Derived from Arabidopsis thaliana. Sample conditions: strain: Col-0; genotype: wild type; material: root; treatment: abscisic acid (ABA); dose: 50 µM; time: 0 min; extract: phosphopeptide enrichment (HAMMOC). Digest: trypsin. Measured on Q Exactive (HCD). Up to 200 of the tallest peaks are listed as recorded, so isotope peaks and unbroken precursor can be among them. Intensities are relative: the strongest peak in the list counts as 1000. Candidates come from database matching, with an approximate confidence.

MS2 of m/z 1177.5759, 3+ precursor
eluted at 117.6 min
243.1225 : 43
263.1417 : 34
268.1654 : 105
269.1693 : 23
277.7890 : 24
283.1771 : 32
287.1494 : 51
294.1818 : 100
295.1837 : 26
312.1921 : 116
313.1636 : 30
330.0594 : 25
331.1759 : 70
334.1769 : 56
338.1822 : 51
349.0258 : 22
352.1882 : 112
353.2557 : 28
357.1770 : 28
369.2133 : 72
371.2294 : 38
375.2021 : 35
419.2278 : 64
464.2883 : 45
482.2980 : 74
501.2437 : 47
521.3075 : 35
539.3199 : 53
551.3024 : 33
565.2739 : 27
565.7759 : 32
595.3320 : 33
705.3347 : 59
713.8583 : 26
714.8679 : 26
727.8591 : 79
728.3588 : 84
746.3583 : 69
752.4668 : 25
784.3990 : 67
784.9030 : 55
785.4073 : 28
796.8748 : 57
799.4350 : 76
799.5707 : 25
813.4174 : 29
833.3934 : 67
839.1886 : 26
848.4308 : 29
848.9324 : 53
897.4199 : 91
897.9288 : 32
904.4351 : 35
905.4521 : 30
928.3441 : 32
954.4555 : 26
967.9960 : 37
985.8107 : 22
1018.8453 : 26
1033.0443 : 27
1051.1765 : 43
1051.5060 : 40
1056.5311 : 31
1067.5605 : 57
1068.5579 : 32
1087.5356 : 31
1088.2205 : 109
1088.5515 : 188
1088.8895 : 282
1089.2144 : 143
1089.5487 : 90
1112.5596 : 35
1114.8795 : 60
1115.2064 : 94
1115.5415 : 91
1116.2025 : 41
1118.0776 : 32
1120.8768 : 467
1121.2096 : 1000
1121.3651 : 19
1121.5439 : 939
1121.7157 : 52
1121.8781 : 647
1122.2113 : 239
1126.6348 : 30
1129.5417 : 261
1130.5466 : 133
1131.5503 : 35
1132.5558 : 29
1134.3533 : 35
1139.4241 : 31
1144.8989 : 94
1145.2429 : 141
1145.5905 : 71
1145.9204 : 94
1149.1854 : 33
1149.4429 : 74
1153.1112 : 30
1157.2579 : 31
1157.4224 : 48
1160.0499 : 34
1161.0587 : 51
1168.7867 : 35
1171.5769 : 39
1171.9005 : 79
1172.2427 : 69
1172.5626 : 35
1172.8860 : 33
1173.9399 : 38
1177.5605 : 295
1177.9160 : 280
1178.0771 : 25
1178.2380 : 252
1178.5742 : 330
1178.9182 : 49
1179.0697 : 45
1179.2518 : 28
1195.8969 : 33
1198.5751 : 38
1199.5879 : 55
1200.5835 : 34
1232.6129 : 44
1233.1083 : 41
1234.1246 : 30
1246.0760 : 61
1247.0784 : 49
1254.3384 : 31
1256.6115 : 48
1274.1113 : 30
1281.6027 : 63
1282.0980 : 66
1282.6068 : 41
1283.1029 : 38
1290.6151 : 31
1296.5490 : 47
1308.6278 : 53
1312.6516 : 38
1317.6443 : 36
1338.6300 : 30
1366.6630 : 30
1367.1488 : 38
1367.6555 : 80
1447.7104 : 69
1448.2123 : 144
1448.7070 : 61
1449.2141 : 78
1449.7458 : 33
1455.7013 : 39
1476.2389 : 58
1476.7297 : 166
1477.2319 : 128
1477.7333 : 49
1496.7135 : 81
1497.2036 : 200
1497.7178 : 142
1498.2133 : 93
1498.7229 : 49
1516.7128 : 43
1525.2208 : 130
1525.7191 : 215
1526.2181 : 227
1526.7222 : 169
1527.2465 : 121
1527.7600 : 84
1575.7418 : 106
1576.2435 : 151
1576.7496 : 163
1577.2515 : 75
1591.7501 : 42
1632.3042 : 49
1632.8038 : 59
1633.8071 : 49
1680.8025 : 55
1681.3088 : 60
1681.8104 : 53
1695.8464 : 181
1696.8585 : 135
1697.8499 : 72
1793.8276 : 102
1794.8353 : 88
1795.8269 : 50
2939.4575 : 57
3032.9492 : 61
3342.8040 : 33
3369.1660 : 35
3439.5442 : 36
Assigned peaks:
1121.21	y31+++ 13C
1121.54	y31+++ 13C2
1121.88	y31+++ 13C3
1120.88	y31+++
1129.54	y9
1526.22	y28++ 13C2
1525.72	y28++ 13C
1497.20	y27++ 13C
1695.85	y15-H3PO4
1526.72	y28++ 13C3
1476.73	y28-H3PO4++ 13C
1576.75	y29++ 13C2
1576.24	y29++ 13C
1448.21	y27-H3PO4++ 13C
1497.72	y27++ 13C2
1696.86	y15-H3PO4 13C
1130.55	y9 13C
1525.22	y28++
1477.23	y28-H3PO4++ 13C2
312.19	int PLT
1575.74	y29++
268.17	b3
1793.83	y15
294.18	int PLT-H2O
1498.21	y27++ 13C3
897.42	y15++
1794.84	y15 13C
1496.71	y27++
1449.21	y27-H3PO4++ 13C3
799.44	b8
1577.25	y29++ 13C3
482.30	b5
369.21	int PLTG
1697.85	y15-H3PO4 13C2
1447.71	y27-H3PO4++
833.39	y6
1282.10	y23++ 13C
1281.60	y23++
1246.08	y22++
1448.71	y27-H3PO4++ 13C2
1681.31	y31++ 13C
1632.80	y30++ 13C
705.33	y5
1476.24	y28-H3PO4++
334.18	int YGL
1680.80	y31++
1199.59	y10-H3PO4 13C
848.93	y15-H3PO4++ 13C
1681.81	y31++ 13C2
539.32	b6
338.18	y2
1795.83	y15 13C2
1477.73	y28-H3PO4++ 13C3
1632.30	y30++
1296.55	y10
501.24	y3
464.29	b5-H2O
1232.61	y23-H3PO4++
1516.71	y28-NH3++
1591.75	y13-H2O
1282.61	y23++ 13C2
1233.11	y23-H3PO4++ 13C
1171.58	precursor-H2O+++
1198.58	y10-H3PO4
1283.10	y23++ 13C3
1317.64	y25-H3PO4++
1131.55	y9 13C2
521.31	b6-H2O
904.44	y7
1200.58	y10-H3PO4 13C2
1160.05	y20++
565.78	y9++ 13C
897.93	y15++ 13C
1366.66	y25++
848.43	y15-H3PO4++
1132.56	y9 13C3
357.18	int LAGD
565.27	y9++
295.18	int PLT-H2O 13C
269.17	b3 13C
Best hit: VAPLTGPYGLAGDFAGHLPSSILS(ph)PQAQGFYYR
Confidence in the match: near certain, 98%
Molecular formula: C161H237N40O48P; Precursor error: -0.4 ppm; Bonds covered: 17 of 32; Order not fixed by the main ion series: V1-A2, P7-Y8, G9-L10, G12-D13, F14-L18, P19-L23, P25-Q26, G29-F30, Y32-R33